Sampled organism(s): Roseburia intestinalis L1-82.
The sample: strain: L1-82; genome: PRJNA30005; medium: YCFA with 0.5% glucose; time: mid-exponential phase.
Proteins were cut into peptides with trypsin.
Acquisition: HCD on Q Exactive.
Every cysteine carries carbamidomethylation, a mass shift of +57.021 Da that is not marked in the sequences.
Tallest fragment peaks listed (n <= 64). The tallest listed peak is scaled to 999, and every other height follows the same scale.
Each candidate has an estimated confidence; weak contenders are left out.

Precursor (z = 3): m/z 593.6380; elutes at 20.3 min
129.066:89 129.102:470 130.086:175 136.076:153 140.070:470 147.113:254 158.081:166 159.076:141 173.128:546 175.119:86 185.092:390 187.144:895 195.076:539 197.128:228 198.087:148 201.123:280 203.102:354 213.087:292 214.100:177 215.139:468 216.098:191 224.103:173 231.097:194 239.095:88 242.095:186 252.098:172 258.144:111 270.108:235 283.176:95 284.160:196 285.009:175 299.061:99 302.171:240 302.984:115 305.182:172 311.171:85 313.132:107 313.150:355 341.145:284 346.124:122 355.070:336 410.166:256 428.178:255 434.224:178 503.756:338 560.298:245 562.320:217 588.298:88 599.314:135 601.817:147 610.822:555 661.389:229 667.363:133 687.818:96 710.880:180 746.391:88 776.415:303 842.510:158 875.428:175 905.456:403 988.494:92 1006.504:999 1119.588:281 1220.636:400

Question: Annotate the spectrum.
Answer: y9 (1006.504), internal IT-CO (187.144), y11^2+ (610.822), internal SI-CO (173.128), y1-H2O (129.102), internal IT (215.139), y8 (905.456), y11 (1220.636), a2 (203.102), y9^2+ (503.756), y7 (776.415), b2-H2O (213.087), b4-H2O (341.145), y10 (1119.588), internal SI (201.123), b5-H2O (428.178), y1 (147.113), y10^2+ (560.298), internal SIT (302.171), b3-H2O (270.108), y6 (661.389), internal IT-H2O (197.128), y5 (562.320), internal SIT-H2O (284.160), b2 (231.097), internal GAS (216.098), y13^2+ (710.880), y4 (434.224), y1-NH3 (130.086), y3 (305.182), internal GAS-H2O (198.087), y11-H2O^2+ (601.817), internal TG (159.076), y12^2+ (667.363), internal TED (346.124), internal KE (258.144), y9-H2O (988.494), internal GA (129.066), y14^2+ (746.391)

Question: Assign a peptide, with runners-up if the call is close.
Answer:
#1 ETGASITLTEDVKEGTK	confident

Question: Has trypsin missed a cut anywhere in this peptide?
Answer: Total missed: 1 (after K13).

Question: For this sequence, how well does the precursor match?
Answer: The calculated m/z equals 593.6388; accordingly, the error equals -1.3 ppm.

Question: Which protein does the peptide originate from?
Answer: Ornithine carbamoyltransferase (argF, C7G5Q1), residues 245 to 261.